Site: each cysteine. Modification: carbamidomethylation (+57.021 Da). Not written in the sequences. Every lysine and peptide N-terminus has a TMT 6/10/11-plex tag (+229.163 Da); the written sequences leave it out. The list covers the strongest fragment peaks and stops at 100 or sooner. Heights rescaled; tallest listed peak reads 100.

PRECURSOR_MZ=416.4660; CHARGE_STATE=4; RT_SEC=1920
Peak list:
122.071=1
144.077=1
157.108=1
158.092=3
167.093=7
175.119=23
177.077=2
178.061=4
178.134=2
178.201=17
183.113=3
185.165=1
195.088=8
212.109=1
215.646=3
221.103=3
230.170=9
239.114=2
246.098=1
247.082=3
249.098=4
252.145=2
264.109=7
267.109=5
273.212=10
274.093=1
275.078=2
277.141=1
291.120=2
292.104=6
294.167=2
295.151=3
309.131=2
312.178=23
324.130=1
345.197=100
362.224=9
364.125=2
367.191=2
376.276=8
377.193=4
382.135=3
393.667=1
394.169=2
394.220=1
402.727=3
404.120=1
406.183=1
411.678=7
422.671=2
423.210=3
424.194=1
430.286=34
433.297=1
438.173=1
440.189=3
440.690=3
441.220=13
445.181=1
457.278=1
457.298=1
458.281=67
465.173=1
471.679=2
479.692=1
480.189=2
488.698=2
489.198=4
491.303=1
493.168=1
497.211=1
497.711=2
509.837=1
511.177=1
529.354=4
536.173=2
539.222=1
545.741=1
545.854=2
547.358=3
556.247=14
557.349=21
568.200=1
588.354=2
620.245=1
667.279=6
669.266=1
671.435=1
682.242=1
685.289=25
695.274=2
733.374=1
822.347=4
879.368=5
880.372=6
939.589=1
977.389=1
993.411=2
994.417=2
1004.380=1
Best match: DIVLNGHEDEHR
How sure: 99%
Close rivals: none
Mods: only the fixed ones
Precursor error: +1.5 ppm
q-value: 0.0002
Measured neutral mass: 1661.835 Da
Residues whose order the peaks leave open: none
Ion assignments: y1-H2O at 157.108, y1-NH3 at 158.092, internal-GH-CO at 167.093, y1 at 175.119, internal-GH at 195.088, y3-H2O++ at 212.109, cleaved tag at 230.170, internal-HE-CO at 239.114, internal-HE-H2O at 249.098, internal-HE at 267.109, y2-H2O at 294.167, y2-NH3 at 295.151, internal-NGH at 309.131, y2 at 312.178, internal-GHE at 324.130, b1 at 345.197, internal-HED-H2O at 364.125, internal-HED at 382.135, y6++ at 411.678, y3-H2O at 423.210, y3-NH3 at 424.194, a2 at 430.286, internal-NGHE at 438.173, y7++ at 440.189, y3 at 441.220, b2 at 458.281, y8-NH3++ at 488.698, y8++ at 497.211, internal-HEDE at 511.177, a3 at 529.354, y4-NH3 at 539.222, y4 at 556.247, b3 at 557.349, y5-H2O at 667.279, y5 at 685.289, y6 at 822.347, y7 at 879.368, y8 at 993.411

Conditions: The sample analysed here came from Mus musculus. The sample: run type: fraction series; material: liver; genotype: Hlcs floxed; time: 24 h fasted; tmt mix: eGFP-injected control and iCre-injected Hlcs liver knockout; fraction: 12. The proteins were cleaved with trypsin. The instrument in this experiment was Orbitrap Fusion Lumos; ions were fragmented by HCD.